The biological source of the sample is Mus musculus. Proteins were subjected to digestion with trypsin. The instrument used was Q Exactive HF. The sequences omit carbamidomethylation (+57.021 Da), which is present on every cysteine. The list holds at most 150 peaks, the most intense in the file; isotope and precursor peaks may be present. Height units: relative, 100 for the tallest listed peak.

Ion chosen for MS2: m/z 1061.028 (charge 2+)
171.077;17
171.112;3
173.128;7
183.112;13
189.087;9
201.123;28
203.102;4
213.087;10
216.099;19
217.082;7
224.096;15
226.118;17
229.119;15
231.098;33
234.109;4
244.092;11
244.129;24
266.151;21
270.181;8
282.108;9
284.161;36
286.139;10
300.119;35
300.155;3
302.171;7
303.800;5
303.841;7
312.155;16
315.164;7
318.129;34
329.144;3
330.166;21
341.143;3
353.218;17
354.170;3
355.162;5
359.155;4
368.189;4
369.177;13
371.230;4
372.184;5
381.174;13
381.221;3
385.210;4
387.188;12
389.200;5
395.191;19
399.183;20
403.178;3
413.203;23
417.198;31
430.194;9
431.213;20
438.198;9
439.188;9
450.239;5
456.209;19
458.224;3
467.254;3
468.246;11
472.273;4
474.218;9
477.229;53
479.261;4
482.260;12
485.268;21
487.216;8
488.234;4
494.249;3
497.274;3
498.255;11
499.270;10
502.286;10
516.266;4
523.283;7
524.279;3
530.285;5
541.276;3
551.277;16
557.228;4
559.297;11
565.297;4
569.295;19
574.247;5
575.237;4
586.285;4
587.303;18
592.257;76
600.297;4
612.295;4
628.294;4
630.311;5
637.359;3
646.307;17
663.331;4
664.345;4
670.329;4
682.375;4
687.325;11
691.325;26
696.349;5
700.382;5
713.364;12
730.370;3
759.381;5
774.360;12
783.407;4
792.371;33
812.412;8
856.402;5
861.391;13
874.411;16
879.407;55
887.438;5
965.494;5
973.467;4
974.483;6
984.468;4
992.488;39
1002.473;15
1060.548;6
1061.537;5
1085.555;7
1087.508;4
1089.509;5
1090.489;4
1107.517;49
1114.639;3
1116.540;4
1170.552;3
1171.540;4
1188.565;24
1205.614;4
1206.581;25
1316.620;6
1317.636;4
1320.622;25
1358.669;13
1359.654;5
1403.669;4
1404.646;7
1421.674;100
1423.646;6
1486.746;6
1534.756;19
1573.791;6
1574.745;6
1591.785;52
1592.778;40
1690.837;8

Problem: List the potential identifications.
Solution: ISTEVGITNVDLSTVDKDQS
Probability: 99%

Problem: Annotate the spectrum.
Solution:
- 171.077: internal ST-H2O
- 171.112: internal GI
- 173.128: a2
- 183.112: b2-H2O
- 189.087: internal ST
- 201.123: b2
- 203.102: internal TE-CO
- 213.087: internal TE-H2O
- 216.099: y2-H2O
- 217.082: y2-NH3
- 229.119: internal EV
- 231.098: internal TE
- 234.109: y2
- 244.092: internal DQ
- 244.129: internal DK
- 270.181: internal VGI
- 284.161: b3-H2O
- 286.139: internal EVG
- 300.119: internal STE-H2O
- 302.171: b3
- 312.155: internal TEV-H2O
- 315.164: internal TNV
- 318.129: internal STE
- 329.144: internal NVD
- 330.166: internal TEV
- 359.155: internal DKD
- 371.230: internal VGIT
- 372.184: internal KDQ
- 387.188: internal TEVG
- 403.178: internal STVD
- 413.203: b4-H2O
- 417.198: internal STEV
- 430.194: internal TNVD
- 431.213: b4
- 458.224: internal VDKD
- 477.229: y4
- 487.216: internal DKDQ
- 502.286: a5
- 530.285: b5
- 569.295: b6-H2O
- 574.247: y5-H2O
- 587.303: b6
- 592.257: y5
- 682.375: b7-H2O
- 691.325: y6
- 700.382: b7
- 774.360: y7-H2O
- 792.371: y7
- 861.391: y8-H2O
- 879.407: y8
- 974.483: y9-H2O
- 992.488: y9
- 1089.509: y10-H2O
- 1090.489: y10-NH3
- 1107.517: y10
- 1188.565: y11-H2O
- 1206.581: y11
- 1320.622: y12
- 1403.669: y13-H2O
- 1404.646: y13-NH3
- 1421.674: y13
- 1534.756: y14
- 1574.745: y15-NH3
- 1591.785: y15
- 1592.778: y15 isotope
- 1690.837: y16

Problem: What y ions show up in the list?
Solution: y2, y4, y5, y6, y7, y8, y9, y10, y11, y12, y13, y14, y15 and y16.